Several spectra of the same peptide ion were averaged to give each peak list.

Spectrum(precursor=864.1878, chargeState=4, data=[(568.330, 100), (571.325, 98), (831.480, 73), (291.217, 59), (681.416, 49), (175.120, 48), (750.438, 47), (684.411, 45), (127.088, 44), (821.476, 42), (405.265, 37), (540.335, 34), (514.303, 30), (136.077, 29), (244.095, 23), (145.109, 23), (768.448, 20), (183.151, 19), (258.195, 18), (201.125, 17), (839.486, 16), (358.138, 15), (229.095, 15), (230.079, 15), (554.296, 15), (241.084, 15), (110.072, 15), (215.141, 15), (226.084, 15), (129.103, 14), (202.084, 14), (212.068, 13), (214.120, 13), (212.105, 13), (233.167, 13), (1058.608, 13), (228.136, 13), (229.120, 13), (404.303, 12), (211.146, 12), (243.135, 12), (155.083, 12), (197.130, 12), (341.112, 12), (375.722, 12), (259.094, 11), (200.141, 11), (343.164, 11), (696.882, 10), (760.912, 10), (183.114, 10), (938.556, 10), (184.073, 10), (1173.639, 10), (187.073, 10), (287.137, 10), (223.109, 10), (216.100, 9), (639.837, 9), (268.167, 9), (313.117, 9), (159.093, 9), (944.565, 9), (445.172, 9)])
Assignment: (+144.10)-IFYISAVNNEGESNQDIELDNIFLGPIER
Estimated confidence: 99%
Explained intensity: 81% | Backbone bonds with an ion: 15 of 28 | Stretches of unproven order: N8-L19, P26-E28
Annotated peaks: {"internal-GP-CO": 127.09, "immonium Y": 136.08, "whole tag": 145.11, "internal-GP": 155.08, "y1": 175.12, "internal-IS-H2O": 183.11, "internal-PI-CO": 183.15, "internal-SN-H2O": 184.07, "internal-EG": 187.07, "internal-NI-CO": 200.14, "internal-IS": 201.13, "internal-SN": 202.08, "internal-PI": 211.15, "internal-VN": 214.12, "internal-IE-CO": 215.14, "internal-NE-CO": 216.10, "internal-NE-H2O": 226.08, "internal-NI": 228.14, "internal-NN": 229.10, "internal-DI": 229.12, "internal-DN": 230.08, "internal-IE": 243.14, "internal-NE": 244.10, "b1": 258.20, "internal-LGP": 268.17, "y2-NH3": 287.14, "internal-LDN": 343.16, "internal-NNE": 358.14, "b2": 405.27, "internal-SNQD": 445.17, "y4": 514.30, "a3": 540.34, "y5-NH3": 554.30, "b3": 568.33, "y5": 571.33, "b4": 681.42, "y6": 684.41, "b5-H2O": 750.44, "b5": 768.45, "b6-H2O": 821.48, "y7": 831.48, "b6": 839.49, "b7": 938.56, "y8": 944.57, "y9": 1058.61, "y10": 1173.64}

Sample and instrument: Taxon: Plasmodium falciparum. The technique used to fragment the peptides was HCD.